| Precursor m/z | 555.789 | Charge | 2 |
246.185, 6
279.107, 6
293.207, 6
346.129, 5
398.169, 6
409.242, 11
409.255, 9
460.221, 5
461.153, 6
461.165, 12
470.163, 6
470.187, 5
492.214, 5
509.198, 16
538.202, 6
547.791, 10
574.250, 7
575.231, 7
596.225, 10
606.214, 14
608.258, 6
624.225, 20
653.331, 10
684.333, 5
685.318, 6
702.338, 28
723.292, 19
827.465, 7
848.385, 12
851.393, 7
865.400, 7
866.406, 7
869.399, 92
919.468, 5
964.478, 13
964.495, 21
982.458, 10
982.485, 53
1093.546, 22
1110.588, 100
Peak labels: 246.19: y2, 409.24: y3, 653.33: y5, 869.40: y7, 982.49: y8, 702.34: b6, 865.40: b7, 964.48: b8, 851.39: y7-H2O, 684.33: b6-H2O, 685.32: b6-NH3, 848.39: b7-NH3, 1110.59: precursor, 346.13: internal-SEE, 866.41: b7 isotope
Suggested sequence: KISEEDYVK [0.99]
Mods: none | Elemental formula: C49H79N11O18 | Calculated monoisotopic mass: 1109.5605 Da | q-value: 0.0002

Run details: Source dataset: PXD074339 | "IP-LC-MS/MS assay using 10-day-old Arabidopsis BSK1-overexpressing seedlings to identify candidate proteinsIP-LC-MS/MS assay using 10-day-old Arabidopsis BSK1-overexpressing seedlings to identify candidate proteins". The sample derives from Arabidopsis thaliana. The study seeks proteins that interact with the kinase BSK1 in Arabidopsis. The sample: material: seedlings; time: 10 days; extract: anti-GFP immunoprecipitation. Enzymatic digestion was performed using trypsin. Instrument: timsTOF Pro; fragmentation: CID.